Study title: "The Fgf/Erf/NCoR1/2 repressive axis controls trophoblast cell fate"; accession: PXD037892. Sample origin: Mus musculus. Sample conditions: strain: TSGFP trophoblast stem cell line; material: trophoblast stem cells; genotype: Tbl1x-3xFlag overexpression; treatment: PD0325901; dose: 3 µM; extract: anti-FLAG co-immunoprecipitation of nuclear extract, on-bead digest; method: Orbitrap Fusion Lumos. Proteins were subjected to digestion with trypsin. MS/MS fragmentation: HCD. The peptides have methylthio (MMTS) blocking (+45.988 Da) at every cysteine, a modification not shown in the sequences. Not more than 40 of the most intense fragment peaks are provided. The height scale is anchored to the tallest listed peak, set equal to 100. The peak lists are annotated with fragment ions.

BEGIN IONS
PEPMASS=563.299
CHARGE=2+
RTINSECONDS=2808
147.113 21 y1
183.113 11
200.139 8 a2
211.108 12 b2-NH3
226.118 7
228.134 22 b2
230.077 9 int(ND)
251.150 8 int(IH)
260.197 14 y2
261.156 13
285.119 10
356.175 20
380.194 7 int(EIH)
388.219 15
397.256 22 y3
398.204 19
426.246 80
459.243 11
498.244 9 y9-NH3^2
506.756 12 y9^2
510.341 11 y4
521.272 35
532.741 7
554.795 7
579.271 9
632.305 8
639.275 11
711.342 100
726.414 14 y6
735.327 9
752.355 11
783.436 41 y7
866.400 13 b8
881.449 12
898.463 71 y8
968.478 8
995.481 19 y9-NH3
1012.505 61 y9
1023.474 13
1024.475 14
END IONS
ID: INDGSEIHIK
P(correct): 0.99
Modifications: none
Elemental formula: C48H80N14O17
Matched intensity: 46%
Bond coverage: 8 of 9
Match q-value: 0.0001
Protein: Origin recognition complex subunit 1 (Orc1, Q9Z1N2)
Location: 38-47